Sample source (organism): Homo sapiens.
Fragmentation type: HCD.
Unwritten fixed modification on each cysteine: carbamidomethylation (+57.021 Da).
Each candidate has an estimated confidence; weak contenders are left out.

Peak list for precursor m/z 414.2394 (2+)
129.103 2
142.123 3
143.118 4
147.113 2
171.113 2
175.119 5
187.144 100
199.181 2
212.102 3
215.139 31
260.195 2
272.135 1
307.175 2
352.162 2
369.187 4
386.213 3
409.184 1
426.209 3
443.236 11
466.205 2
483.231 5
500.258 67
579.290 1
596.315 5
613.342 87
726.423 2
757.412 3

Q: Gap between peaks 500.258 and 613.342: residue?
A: The spacing of 113.084 matches leucine or isoleucine (L/I), whose residue mass is 113.084.

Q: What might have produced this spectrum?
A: TLLGGPNR (confident, 99%)

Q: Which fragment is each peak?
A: 175.119 y1 | 386.213 y3 | 443.236 y4 | 500.258 y5 | 613.342 y6 | 307.175 y6(2+) | 726.423 y7 | 215.139 b2 | 272.135 y2-NH3 | 369.187 y3-NH3 | 426.209 y4-NH3 | 483.231 y5-NH3 | 596.315 y6-NH3 | 187.144 a2 | 143.118 int LG-CO | 171.113 int LG | 212.102 int PN